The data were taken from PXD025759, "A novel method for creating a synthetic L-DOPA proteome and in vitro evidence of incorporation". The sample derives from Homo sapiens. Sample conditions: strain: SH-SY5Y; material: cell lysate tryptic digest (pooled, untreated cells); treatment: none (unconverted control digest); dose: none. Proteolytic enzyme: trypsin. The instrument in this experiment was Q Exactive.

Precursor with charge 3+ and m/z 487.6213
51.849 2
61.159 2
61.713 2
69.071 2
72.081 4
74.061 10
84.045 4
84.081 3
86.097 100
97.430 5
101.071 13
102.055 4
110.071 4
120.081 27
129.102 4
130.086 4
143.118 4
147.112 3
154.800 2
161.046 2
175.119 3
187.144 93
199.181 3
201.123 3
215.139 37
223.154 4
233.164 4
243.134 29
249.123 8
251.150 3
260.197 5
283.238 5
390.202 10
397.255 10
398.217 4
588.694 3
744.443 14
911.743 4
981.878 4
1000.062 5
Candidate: TIIEFLSFLHLK
Estimated probability: 90%
Mods: none; Chemical formula: C72H113N15O17; Theoretical neutral mass: 1459.8439 Da; Precursor mass error: -1.2 ppm; Backbone bonds with an ion: 5 of 11; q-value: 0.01; Protein: Galanin peptides (GAL, P22466); Location: 89-100; Stretches of unproven order: T1-I2, I3-L6, S7-L9
What each peak is:
- 147.11: y1+
- 74.06: y1++
- 260.20: y2+
- 397.26: y3+
- 744.44: y6+
- 215.14: b2+
- 129.10: y1-H2O+
- 130.09: y1-NH3+
- 187.14: a2+
- 201.12: int. LS
- 223.15: int. LH-CO
- 243.13: int. IE
- 251.15: int. LH
- 390.20: int. IEF
- 398.22: int. FLH
- 84.05: E-H2O immonium
- 84.08: K-NH3 immonium
- 86.10: L/I immonium
- 102.06: E immonium
- 110.07: H immonium
- 120.08: F immonium